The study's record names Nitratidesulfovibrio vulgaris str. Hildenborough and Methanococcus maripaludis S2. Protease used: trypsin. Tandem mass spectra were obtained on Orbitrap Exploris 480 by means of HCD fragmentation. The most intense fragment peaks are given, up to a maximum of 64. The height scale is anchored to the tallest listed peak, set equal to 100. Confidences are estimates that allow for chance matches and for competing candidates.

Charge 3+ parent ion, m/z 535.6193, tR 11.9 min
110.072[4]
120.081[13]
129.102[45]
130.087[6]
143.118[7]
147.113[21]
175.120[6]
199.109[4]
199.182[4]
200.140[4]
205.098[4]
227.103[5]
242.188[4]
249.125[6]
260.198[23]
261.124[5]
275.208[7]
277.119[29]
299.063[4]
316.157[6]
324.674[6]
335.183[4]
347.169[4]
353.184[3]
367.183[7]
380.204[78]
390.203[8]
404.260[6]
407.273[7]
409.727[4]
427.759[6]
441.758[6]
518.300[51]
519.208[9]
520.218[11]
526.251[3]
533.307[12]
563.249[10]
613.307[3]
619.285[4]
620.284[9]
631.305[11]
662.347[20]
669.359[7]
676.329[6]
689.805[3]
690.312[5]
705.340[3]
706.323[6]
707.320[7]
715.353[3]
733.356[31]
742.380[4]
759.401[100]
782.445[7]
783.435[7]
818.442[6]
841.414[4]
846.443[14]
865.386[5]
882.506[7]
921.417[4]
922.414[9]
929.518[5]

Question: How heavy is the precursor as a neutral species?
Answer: 1603.836 Da, from (m/z − 1.00728) × 3.

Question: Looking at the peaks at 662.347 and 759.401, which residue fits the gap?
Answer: The peaks are 97.054 apart, matching proline (P) with residue mass 97.053.

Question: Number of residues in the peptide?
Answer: Residue count: 14.

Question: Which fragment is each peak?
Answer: y1 +K at 147.113, y3 +TR at 404.260, y4 +E at 533.307, y5 +E at 662.347, y6 +P at 759.401, y6++ at 380.204, y8 +GI at 929.518, b2 +AK at 200.140, b5 +ESM[Oxidation] at 563.249, b6 +I at 676.329, b7 +G at 733.356, b7++ at 367.183, b8 +I at 846.443, y1-H2O at 129.102, y1-NH3 at 130.087, y6-NH3 at 742.380, b7-CH4SO at 669.359, b7-H2O at 715.353, b8-CH4SO at 782.445, a8 at 818.442, internal PE-CO at 199.109, internal PE at 227.103

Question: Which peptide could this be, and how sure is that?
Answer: AKESM[Oxidation]IGIPEETRK (0.99)

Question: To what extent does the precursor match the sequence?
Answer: Theoretical m/z 535.6153; mass error +7.5 ppm.

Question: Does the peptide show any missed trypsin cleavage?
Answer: n = 2; after K2 and R13.

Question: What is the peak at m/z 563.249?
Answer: m/z 563.249, ion b5, the first 5 residues (AKESM), charge 1+.